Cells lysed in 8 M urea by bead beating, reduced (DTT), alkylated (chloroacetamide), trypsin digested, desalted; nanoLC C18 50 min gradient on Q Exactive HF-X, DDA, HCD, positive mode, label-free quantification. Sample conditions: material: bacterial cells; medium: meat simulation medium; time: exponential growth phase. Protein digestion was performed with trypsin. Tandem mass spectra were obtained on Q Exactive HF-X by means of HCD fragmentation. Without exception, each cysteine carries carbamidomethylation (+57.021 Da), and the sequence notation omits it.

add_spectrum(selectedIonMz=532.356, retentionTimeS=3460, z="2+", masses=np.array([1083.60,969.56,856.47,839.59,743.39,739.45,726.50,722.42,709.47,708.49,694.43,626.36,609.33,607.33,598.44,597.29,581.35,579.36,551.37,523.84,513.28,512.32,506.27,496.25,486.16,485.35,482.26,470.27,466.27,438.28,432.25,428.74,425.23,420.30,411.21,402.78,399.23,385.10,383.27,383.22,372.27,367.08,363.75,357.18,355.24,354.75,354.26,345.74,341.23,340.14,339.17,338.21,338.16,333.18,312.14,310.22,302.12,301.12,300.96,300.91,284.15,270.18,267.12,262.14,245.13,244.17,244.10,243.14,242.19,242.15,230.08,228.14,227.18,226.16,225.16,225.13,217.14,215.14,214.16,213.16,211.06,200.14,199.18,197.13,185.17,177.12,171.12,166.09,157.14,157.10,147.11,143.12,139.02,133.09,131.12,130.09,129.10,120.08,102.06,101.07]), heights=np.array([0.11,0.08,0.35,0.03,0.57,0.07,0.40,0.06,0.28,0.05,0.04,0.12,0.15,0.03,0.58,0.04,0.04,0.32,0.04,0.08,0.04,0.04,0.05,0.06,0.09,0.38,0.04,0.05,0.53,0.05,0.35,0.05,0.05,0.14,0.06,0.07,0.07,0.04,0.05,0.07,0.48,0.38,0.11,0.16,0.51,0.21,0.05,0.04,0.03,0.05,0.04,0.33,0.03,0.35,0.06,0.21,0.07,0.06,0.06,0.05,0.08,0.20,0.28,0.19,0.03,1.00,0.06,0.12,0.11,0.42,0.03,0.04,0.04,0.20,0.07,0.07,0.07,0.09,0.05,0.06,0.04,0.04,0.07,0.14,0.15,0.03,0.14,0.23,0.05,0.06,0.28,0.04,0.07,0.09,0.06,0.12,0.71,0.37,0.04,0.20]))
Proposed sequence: [-17.0265]-QLIQLLKPK
Match confidence: 0.99
Modified residues: cyclisation to pyroglutamate on the N-terminus
Calculated monoisotopic mass: 1062.6801 Da
Cleavages seen: 7 of 8
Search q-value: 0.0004
Protein match: 1-deoxy-D-xylulose 5-phosphate reductoisomerase (dxr, A0AAW8R814)
Location: 44-52
Species: Carnobacterium divergens
Precursor neutral mass: 1062.697 Da
Residues whose order the peaks leave open: Q1-L2
Peak assignments: y1 (147.11), y2 (244.17), y3 (372.27), y4 (485.35), y5 (598.44), y6 (726.50), y6++ (363.75), y7 (839.59), y7++ (420.30), b2 (225.13), b3 (338.21), b4 (466.27), b5 (579.36), y1-H2O (129.10), y1-NH3 (130.09), y2-H2O (226.16), y3-H2O (354.26), y3-NH3 (355.24), y6-NH3 (709.47), a2 (197.13), a3 (310.22), a4 (438.28), a5 (551.37), precursor-NH3++ (523.84), immonium Q (101.07)